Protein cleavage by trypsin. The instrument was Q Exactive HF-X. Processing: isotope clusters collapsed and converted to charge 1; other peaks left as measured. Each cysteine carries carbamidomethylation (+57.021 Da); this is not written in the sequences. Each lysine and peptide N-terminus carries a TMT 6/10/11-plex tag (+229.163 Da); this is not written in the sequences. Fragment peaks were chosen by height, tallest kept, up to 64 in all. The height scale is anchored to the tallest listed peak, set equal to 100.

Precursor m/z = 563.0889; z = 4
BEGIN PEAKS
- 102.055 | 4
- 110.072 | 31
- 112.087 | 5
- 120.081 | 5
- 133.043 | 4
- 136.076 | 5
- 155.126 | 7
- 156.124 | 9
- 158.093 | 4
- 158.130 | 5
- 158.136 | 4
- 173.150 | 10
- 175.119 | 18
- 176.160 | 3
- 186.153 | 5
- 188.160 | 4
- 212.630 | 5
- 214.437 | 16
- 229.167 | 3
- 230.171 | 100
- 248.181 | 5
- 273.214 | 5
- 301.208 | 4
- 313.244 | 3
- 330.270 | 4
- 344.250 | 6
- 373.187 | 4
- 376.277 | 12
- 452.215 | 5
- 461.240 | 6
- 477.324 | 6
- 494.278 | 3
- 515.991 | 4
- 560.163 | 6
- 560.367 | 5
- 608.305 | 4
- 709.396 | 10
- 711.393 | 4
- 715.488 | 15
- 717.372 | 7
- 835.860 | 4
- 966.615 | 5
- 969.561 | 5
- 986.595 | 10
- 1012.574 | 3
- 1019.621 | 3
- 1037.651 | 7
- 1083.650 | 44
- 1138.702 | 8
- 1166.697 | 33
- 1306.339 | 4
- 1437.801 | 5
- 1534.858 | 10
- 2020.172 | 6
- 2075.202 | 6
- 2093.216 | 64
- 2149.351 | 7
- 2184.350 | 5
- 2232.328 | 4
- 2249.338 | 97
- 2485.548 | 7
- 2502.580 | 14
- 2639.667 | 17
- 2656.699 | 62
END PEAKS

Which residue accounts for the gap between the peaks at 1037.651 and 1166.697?
They sit 129.046 apart, and that matches glutamate (E) (residue mass 129.043).

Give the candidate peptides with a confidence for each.
AGKPPGAEPPSAAAKGR
Conf.: secure

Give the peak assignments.
230.171 -> intact tag, 2249.338 -> precursor, 1083.650 -> y9, 1166.697 -> b8, 175.119 -> y1, 715.488 -> b3, 1534.858 -> y14, 986.595 -> y8, 1138.702 -> a8, 1037.651 -> b7, 966.615 -> b6, 112.087 -> immonium R-NH3, 969.561 -> y8-NH3, 452.215 -> internal-PPGAE, 1437.801 -> y13, 273.214 -> a1, 102.055 -> immonium E, 158.093 -> y1-NH3, 301.208 -> b1

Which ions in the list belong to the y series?
y1, y8, y9, y13 and y14.